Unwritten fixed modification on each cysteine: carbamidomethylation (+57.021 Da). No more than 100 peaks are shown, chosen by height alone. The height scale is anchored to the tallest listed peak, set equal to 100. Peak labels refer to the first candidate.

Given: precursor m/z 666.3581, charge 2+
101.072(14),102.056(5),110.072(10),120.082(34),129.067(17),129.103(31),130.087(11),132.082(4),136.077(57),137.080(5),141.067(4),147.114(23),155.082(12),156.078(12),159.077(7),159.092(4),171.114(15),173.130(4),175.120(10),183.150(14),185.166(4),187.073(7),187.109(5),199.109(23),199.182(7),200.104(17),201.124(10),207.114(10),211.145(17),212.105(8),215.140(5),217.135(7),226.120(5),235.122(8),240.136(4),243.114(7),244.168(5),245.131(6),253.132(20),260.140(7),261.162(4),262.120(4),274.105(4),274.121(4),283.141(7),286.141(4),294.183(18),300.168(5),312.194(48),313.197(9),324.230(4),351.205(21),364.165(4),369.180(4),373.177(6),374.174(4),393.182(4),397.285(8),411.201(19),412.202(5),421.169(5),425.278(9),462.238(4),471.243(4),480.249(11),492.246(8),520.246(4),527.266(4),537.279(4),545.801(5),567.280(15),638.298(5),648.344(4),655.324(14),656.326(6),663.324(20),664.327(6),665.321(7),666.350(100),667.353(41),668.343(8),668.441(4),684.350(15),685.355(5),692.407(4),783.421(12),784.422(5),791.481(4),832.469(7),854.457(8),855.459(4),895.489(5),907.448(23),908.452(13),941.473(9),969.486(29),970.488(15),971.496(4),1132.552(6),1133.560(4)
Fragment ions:
* 156.078 = y1 +H
* 253.132 = y2 +P
* 663.324 = y6
* 907.448 = y8 +PF
* 199.109 = b2 +TP
* 312.194 = b3 +I
* 425.278 = b4 +I
* 235.122 = y2-H2O
* 364.165 = y3-NH3
* 294.183 = b3-H2O
* 171.114 = a2
* 397.285 = a4
* 283.141 = internal PNA
* 324.230 = internal PII
* 411.201 = internal PNAQ
* 527.266 = internal PFPNA
* 655.324 = internal PFPNAQ
* 101.072 = immonium Q
* 110.072 = immonium H
* 120.082 = immonium F
* 313.197 = b3 13C
* 412.202 = internal PNAQ 13C
* 656.326 = internal PFPNAQ 13C
* 664.327 = y6 13C
* 908.452 = y8 13C
Sequences that fit:
1. TPIIPFPNAQPH [90%]
Modifications: none | Formula: C63H94N16O16 | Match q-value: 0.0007 | Source protein: DUF1776-domain-containing protein (CAALFM_CR06620WA, A0A1D8PT92) | Precursor neutral mass: 1330.702 Da

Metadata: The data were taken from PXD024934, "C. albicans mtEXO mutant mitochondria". Sample source (organism): Candida albicans. Sample conditions: material: isolated mitochondria; extract: FASP trypsin digest. enzyme=trypsin. Spectra were recorded on LTQ Orbitrap Elite using HCD fragmentation.